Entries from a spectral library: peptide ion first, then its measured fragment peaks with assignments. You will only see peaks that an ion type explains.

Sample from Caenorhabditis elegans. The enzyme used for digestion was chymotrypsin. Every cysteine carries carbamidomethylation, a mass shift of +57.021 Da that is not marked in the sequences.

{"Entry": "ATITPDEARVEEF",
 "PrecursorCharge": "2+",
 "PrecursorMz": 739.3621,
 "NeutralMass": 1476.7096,
 "mz_values": [145.097, 155.082, 166.086, 173.092, 187.144, 213.087, 215.139, 268.166, 277.119, 286.177, 316.187, 369.214, 387.225, 569.269, 679.342, 750.380, 861.411, 879.423, 994.448, 1073.493, 1091.501, 1192.548, 1305.634],
 "intensity_values": [3, 3, 4, 7, 8, 3, 12, 18, 4, 2, 4, 3, 6, 3, 3, 15, 2, 25, 15, 3, 100, 21, 5],
 "ion": ["a2", "b2-18", "y1", "b2", "internal-TI-28", "internal-PD", "internal-TI", "b3-18", "y2-18", "b3", "internal-TIT", "b4-18", "b4", "internal-PDEAR", "y5", "y6", "y7-18", "y7", "y8", "y9-18", "y9", "y10", "y11"]}
Assignment confidence: 99%